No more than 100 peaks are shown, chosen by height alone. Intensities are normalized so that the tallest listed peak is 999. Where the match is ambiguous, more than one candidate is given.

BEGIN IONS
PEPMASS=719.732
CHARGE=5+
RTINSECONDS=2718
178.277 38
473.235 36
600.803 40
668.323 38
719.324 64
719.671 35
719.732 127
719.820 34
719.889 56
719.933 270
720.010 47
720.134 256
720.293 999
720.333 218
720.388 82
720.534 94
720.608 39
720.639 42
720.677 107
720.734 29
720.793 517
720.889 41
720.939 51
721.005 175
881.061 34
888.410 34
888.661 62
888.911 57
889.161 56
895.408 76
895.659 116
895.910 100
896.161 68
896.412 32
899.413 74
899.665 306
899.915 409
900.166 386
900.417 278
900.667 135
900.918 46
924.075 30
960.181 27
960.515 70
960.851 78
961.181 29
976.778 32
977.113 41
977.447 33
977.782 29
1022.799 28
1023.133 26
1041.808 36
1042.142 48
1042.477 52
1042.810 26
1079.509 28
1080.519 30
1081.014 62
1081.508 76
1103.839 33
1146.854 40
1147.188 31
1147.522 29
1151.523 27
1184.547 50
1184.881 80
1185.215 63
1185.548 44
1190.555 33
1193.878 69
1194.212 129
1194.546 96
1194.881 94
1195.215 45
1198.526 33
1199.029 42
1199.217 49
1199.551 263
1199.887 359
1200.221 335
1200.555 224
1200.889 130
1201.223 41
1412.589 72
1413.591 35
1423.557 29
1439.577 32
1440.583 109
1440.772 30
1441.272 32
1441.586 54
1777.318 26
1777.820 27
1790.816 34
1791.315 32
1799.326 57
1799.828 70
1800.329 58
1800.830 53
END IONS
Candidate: QTPERPTEEPGPQEEEGETAGEAPQVHHAATER
Assignment confidence: good, 90%
Formula: C148H228N46O59; Bonds covered: 3 of 32; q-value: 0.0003; Protein: Spectrin beta chain, erythrocytic (Sptb, P15508); Location: 2071-2103; Organism: Mus musculus; Measured neutral mass: 3593.624 Da; Residues the ladder does not order: Q1-E4, R5-E22, A23-H27, H28-R33
Ion assignments: precursor^5 iso1 719.93; precursor^5 iso2 720.13; precursor^5 iso3 720.33; precursor^5 719.73; precursor++++ 899.41; z29+++ iso2 1042.48; z29+++ iso1 1042.14; c27+++ iso1 977.11; z11++ 600.80; z6 668.32; z29+++ 1041.81; c4 473.24; c27+++ iso2 977.45; c27+++ 976.78; c27+++ iso3 977.78; z29+++ iso3 1042.81

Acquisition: The sample is from Mus musculus. Conditions of this sample: material: hippocampal synaptosomes; treatment: DSSO cross-linking. Proteolysis: trypsin. Fragmentation by ETD; spectra measured on LTQ Orbitrap.